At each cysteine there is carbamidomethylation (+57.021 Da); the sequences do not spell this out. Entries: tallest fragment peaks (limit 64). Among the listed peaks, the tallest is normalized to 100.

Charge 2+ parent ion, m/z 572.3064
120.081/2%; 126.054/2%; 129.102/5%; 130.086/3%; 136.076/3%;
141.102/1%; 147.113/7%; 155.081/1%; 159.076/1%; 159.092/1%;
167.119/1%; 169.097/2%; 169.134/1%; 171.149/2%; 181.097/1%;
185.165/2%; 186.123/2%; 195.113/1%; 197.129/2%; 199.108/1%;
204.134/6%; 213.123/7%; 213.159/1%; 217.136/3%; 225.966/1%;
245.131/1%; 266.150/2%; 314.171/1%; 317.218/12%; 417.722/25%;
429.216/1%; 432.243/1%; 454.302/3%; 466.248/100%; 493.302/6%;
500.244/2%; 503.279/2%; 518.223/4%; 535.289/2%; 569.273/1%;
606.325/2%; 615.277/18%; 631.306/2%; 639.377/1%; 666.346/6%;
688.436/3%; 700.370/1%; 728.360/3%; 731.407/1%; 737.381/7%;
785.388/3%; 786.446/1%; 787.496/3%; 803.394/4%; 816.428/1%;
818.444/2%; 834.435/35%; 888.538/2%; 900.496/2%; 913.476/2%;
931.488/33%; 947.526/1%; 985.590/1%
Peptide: [+42.0106]-AVPPAYADLGK - 0.99
Formula: C53H82N12O16; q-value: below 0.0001; Measured neutral mass: 1142.598 Da
What each peak is:
120.081/2% [?]; 126.054/2% [?]; 129.102/5% [y1-H2O]; 130.086/3% [y1-NH3]; 136.076/3% [Y immonium];
141.102/1% [PA-CO internal]; 147.113/7% [y1]; 155.081/1% [?]; 159.076/1% [?]; 159.092/1% [?];
167.119/1% [?]; 169.097/2% [PA internal]; 169.134/1% [VP-CO internal]; 171.149/2% [?]; 181.097/1% [?];
185.165/2% [?]; 186.123/2% [y2-H2O]; 195.113/1% [b2-H2O]; 197.129/2% [VP internal]; 199.108/1% [?];
204.134/6% [y2]; 213.123/7% [b2]; 213.159/1% [?]; 217.136/3% [?]; 225.966/1% [?];
245.131/1% [?]; 266.150/2% [PPA internal]; 314.171/1% [?]; 317.218/12% [y3]; 417.722/25% [y8 2+];
429.216/1% [PPAY internal]; 432.243/1% [y4]; 454.302/3% [?]; 466.248/100% [y9 2+]; 493.302/6% [?];
500.244/2% [?]; 503.279/2% [y5]; 518.223/4% [PAYAD internal]; 535.289/2% [?]; 569.273/1% [?];
606.325/2% [?]; 615.277/18% [PPAYAD internal]; 631.306/2% [PAYADL internal]; 639.377/1% [?]; 666.346/6% [y6];
688.436/3% [?]; 700.370/1% [?]; 728.360/3% [?]; 731.407/1% [?]; 737.381/7% [y7];
785.388/3% [?]; 786.446/1% [?]; 787.496/3% [?]; 803.394/4% [?]; 816.428/1% [y8-H2O];
818.444/2% [?]; 834.435/35% [y8]; 888.538/2% [?]; 900.496/2% [?]; 913.476/2% [y9-H2O];
931.488/33% [y9]; 947.526/1% [?]; 985.590/1% [?]

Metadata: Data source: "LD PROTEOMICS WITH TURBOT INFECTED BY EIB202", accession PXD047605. Sample species: Scophthalmus maximus. Conditions of this sample: material: liver lipid droplets; time: 48 hours post-injection; treatment: PBS injection (control). The proteins were cleaved with trypsin. The spectra come from Q Exactive HF, and fragmentation was by HCD.